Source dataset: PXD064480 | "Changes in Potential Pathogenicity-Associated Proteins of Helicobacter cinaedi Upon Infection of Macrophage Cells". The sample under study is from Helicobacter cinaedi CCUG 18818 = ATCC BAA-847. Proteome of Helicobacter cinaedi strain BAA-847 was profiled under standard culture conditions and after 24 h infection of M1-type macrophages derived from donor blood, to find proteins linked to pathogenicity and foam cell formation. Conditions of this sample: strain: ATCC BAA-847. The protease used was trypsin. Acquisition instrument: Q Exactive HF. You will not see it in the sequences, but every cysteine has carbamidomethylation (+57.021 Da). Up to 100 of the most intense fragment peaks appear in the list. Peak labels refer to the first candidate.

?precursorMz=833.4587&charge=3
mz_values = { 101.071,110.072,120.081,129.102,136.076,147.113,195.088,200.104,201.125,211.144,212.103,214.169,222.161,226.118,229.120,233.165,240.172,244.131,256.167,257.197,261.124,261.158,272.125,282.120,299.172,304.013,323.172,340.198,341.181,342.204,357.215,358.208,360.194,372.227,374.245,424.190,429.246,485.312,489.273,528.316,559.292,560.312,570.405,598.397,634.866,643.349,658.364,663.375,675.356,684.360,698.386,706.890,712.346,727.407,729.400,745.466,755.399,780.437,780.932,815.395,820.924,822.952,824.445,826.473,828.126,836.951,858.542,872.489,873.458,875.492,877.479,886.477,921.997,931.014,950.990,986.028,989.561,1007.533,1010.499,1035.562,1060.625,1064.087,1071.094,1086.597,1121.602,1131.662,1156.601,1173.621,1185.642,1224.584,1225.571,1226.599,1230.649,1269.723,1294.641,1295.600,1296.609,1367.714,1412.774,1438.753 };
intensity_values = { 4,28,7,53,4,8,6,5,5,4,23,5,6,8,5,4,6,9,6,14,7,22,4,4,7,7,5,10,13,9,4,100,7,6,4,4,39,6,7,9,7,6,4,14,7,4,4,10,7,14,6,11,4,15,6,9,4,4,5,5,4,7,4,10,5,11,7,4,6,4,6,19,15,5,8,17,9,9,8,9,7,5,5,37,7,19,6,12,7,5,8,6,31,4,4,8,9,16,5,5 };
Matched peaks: 147.113 (y1 +K); 261.158 (y2 +N); 358.208 (y3 +P); 429.246 (y4 +A); 528.316 (y5 +V); 727.407 (y7 +AQ); 826.473 (y8 +V); 989.561 (y9 +Y); 1086.597 (y10 +P); 1173.621 (y11 +S); 1230.649 (y12 +G); 1367.714 (y13 +H); 684.360 (y13++); 1438.753 (y14 +A); 755.399 (y15++ +A); 820.924 (y16++ +M); 950.990 (y18++ +FI); 1007.533 (y19++ +L); 1064.087 (y20++ +L); 1121.602 (y21++ +D); 1185.642 (y22++ +K); 257.197 (b2 +KK); 129.102 (b2++); 372.227 (b3 +D); 485.312 (b4 +L); 598.397 (b5 +L); 745.466 (b6 +F); 858.542 (b7 +I); 1060.625 (b9 +MA); 1131.662 (b10 +A); 634.866 (b11++ +H); 663.375 (b12++ +G); 1412.774 (b13 +S); 706.890 (b13++); 836.951 (b15++ +PY); 886.477 (b16++ +V); 921.997 (b17++ +A); 986.028 (b18++ +Q); 1035.562 (b19++ +V); 1071.094 (b20++ +A); 244.131 (y2-NH3); 340.198 (y3-H2O); 341.181 (y3-NH3); 1156.601 (y11-NH3); 675.356 (y13-H2O++); 240.172 (b2-NH3); 698.386 (b13-NH3++); 877.479 (b16-H2O++); 195.088 (internal HG); 200.104 (internal AQ); 201.125 (internal DL-CO); 212.103 (internal PN); 229.120 (internal DL); 261.124 (internal PY); 282.120 (internal HGS); 299.172 (internal VAQ); 342.204 (internal DLL); 357.215 (internal KDL); 360.194 (internal PYV); 374.245 (internal LLF); 489.273 (internal DLLF); 559.292 (internal PYVAQ); 101.071 (immonium Q); 110.072 (immonium H); 120.081 (immonium F); 136.076 (immonium Y)
What it could be:
1. KKDLLFIMAAHGSPYVAQVAPNK, probability 0.99
Error: +1.1 ppm | Species: Helicobacter cinaedi | Stretches of unproven order: none